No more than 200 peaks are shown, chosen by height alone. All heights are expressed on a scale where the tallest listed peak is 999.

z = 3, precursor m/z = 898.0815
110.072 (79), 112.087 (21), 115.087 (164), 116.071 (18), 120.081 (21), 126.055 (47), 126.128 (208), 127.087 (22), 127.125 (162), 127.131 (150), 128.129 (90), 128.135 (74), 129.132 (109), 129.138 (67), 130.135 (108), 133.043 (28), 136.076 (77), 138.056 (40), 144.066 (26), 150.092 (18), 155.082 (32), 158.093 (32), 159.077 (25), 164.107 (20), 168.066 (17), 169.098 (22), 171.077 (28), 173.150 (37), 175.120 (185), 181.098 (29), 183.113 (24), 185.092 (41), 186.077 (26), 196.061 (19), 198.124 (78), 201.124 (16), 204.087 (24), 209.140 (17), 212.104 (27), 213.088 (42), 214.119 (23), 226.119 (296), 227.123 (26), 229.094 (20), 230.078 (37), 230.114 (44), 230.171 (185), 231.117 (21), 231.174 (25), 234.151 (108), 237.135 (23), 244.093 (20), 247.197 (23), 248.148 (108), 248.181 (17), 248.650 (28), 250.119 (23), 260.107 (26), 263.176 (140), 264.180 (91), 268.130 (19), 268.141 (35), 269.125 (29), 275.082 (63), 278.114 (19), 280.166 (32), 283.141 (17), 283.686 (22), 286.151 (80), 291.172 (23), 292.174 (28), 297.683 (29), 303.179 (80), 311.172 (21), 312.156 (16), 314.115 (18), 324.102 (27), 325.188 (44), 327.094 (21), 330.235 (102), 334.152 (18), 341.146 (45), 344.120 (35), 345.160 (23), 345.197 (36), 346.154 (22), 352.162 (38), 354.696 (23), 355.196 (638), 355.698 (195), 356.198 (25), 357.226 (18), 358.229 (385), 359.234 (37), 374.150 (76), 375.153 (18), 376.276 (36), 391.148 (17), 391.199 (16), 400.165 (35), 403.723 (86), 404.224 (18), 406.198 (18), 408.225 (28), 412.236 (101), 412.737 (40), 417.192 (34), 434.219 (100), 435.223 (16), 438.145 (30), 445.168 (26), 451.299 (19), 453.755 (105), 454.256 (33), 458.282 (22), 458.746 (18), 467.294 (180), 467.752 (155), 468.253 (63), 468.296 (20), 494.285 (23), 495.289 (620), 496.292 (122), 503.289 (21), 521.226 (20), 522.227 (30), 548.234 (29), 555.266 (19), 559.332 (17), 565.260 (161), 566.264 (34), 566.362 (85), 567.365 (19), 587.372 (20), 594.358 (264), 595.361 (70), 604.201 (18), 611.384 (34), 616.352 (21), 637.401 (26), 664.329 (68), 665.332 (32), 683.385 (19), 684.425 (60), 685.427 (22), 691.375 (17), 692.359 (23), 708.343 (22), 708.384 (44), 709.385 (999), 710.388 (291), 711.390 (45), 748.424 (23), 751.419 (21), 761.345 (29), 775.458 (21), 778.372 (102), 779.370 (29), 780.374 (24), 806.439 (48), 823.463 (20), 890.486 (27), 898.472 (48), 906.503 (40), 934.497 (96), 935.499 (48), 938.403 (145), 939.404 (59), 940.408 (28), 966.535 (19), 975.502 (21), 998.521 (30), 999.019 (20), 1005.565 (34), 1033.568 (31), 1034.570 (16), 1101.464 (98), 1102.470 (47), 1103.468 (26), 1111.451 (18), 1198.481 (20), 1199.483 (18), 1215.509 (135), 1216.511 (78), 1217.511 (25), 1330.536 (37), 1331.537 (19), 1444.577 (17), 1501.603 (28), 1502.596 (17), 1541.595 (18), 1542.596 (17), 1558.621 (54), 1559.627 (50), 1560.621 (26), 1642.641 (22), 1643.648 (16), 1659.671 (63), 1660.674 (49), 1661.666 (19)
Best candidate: (+229.16)-QHVDPQVTGGNDNYC(+57.02)NVMMQR - 99%
Modifications: a TMT 6/10/11-plex tag on the N-terminus and carbamidomethylation on C15
Chemical formula: C107[13C]4H175N34[15N]O37S3
Monoisotopic mass: 2691.2155 Da
Precursor neutral mass: 2691.223 Da
Peak assignments: 709.385 = b4, 355.196 = b4²⁺, 495.289 = b2, 358.229 = b1, 226.119 = internal PQ, 710.388 = b4+i, 594.358 = b3, 126.128 = reporter, 355.698 = b4²⁺+i, 175.120 = y1, 230.171 = intact tag, 467.294 = a2, 127.125 = reporter, 565.260 = y4, 467.752 = b6²⁺, 127.131 = reporter, 938.403 = y7, 1215.509 = y9, 496.292 = b2+i, 129.132 = reporter, 248.148 = b2²⁺, 130.135 = reporter, 778.372 = y6, 330.235 = a1, 434.219 = y3, 1101.464 = y8, 934.497 = b6, 128.129 = reporter, 403.723 = b5²⁺, 566.362 = a3, 303.179 = y2, 286.151 = y2-NH3, 110.072 = imm. H, 198.124 = internal PQ-CO, 1216.511 = y9+i, 136.076 = imm. Y, 374.150 = internal C(+57.02)NV, 128.135 = reporter, 595.361 = b3+i, 664.329 = y5, 129.138 = reporter, 275.082 = internal C(+57.02)N, 468.253 = b6²⁺+i, 1659.671 = y14, 939.404 = y7+i, 1558.621 = y13, 1559.627 = y13+i, 1660.674 = y14+i, 806.439 = b5, 935.499 = b6+i, 1102.470 = y8+i, 711.390 = b4+2i, 341.146 = internal DPQ, 325.188 = internal PQV, 213.088 = internal DP, 185.092 = internal DP-CO, 906.503 = a6, 352.162 = internal HVD, 230.078 = internal ND, 1330.536 = y10, 359.234 = b1+i, 344.120 = internal NDN, 1005.565 = a7, 417.192 = y3-NH3, 566.264 = y4+i, 158.093 = y1-NH3, 665.332 = y5+i, 1033.568 = b7, 438.145 = internal NYC(+57.02), 761.345 = y6-NH3, 297.683 = b3²⁺, 548.234 = y4-NH3, 779.370 = y6+i, 940.408 = y7+2i, 1501.603 = y12, 248.650 = b2²⁺+i, 133.043 = imm. C(cam), 324.102 = internal YC(+57.02), 227.123 = internal PQ+i, 1560.621 = y13+2i, 1103.468 = y8+2i, 260.107 = internal MQ, 1217.511 = y9+2i, 231.174 = intact tag+i, 159.077 = internal TG, 356.198 = b4²⁺+2i, 780.374 = y6+2i, 183.113 = internal VT-H2O, 237.135 = internal HV, 692.359 = b4-NH3, 250.119 = internal NY-CO, 345.160 = internal NVM, 214.119 = internal NV, 1642.641 = y14-NH3, 231.117 = internal VM, 112.087 = imm. R-NH3, 468.296 = a2+i, 1198.481 = y9-NH3, 229.094 = internal GGN, 567.365 = a3+i, 1661.666 = y14+2i, 278.114 = internal NY, 1331.537 = y10+i, 1541.595 = y13-NH3, 404.224 = b5²⁺+i, 375.153 = internal C(+57.02)NV+i, 1199.483 = y9-NH3+i, 458.746 = b6-H2O²⁺, 1502.596 = y12+i, 209.140 = internal HV-CO, 1542.596 = y13-NH3+i, 691.375 = b4-H2O, 1444.577 = y11, 391.148 = internal MMQ, 435.223 = y3+i, 201.124 = internal VT, 1034.570 = b7+i, 312.156 = internal VDP, 1643.648 = y14-NH3+i

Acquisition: The analysed material came from Mus musculus. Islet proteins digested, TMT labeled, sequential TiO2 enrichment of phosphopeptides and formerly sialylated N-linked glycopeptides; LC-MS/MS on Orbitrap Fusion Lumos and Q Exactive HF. Recorded for this sample: strain: C57BL/6J; material: pancreatic islets.